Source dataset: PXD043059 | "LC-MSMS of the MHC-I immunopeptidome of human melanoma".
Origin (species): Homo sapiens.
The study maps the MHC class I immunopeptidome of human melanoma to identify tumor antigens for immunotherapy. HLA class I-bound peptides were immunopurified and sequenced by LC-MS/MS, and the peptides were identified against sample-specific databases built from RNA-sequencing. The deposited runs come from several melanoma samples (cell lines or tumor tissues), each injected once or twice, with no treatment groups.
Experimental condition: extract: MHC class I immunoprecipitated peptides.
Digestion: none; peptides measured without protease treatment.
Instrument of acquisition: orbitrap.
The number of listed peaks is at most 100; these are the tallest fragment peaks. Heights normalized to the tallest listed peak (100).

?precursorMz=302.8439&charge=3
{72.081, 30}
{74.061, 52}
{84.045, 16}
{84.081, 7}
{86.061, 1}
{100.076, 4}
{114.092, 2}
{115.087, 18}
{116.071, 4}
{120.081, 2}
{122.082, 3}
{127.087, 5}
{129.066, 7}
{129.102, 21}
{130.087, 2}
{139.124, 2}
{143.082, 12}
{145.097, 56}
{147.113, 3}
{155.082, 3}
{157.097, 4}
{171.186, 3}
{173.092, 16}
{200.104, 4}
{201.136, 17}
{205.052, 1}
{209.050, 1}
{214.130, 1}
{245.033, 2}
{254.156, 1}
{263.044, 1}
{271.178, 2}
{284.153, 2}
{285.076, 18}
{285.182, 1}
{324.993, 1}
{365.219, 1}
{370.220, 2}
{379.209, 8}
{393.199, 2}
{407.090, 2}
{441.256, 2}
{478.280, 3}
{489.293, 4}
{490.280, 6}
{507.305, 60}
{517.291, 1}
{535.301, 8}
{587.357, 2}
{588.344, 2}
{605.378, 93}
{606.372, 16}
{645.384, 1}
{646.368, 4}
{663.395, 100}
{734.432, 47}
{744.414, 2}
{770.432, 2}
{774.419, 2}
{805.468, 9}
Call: TAAGVGRFK - 0.99
Theoretical neutral mass: 905.5083 Da | Precursor mass error: +1.7 ppm | Protein match: Transducin beta-like protein 3 (TBL3, Q12788) | Position in protein: 4-12 | Protein's organism: Homo sapiens | Residues the ladder does not order: G6-F8
Identified fragments: 72.081: imm. V | 74.061: y1++ | 84.081: imm. K-NH3 | 115.087: int AA-CO | 120.081: imm. F | 129.066: int AG | 129.102: y1-H2O+ | 130.087: y1-NH3+ | 143.082: int AA | 145.097: a2+ | 147.113: y1+ | 155.082: b2-H2O+ | 157.097: int GV | 173.092: b2+ | 200.104: int AAG | 214.130: int GR | 254.156: y4++ | 370.220: int GVGR | 489.293: y4-H2O+ | 490.280: y4-NH3+ | 507.305: y4+ | 606.372: y5+ | 646.368: y6-NH3+ | 663.395: y6+ | 734.432: y7+ | 805.468: y8+